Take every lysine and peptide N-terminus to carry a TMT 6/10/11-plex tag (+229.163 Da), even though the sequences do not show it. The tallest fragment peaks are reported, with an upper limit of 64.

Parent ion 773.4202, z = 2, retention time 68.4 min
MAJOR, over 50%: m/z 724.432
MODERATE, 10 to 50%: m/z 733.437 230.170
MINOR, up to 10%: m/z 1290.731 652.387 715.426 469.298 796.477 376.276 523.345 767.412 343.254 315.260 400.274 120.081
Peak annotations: 376.276 (y1 +K), 523.345 (y2 +F), 652.387 (y3 +E), 767.412 (y4 +D), 343.254 (b1 +L), 400.274 (b2 +G), 469.298 (b3-H3PO4), 796.477 (b6-H3PO4), 315.260 (a1), 724.432 (parent-H3PO4^2+), 120.081 (imm(F)), 230.170 (intact tag)
Sequence: LGS(ph)LVDEFK
Confidence: almost certain, 99%
Could also be: none
Chemical formula: C62[13C]8H115N12[15N]2O22P
Matched intensity: 77%
Bonds covered: 6 of 8
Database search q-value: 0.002
Residues the ladder does not order: S3-V5

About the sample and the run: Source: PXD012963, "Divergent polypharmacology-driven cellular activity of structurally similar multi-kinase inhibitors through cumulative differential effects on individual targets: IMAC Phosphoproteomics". Species sampled: Homo sapiens. Conditions of this sample: strain: NCI-H1155; material: cells; health: lung cancer cell line; dose: 1 µM; time: 3 h; extract: IMAC phosphopeptide enrichment; tmt channels: DMSO vehicle, foretinib, cabozantinib (duplicates each). Protease for the digest: trypsin. Source instrument: Q Exactive.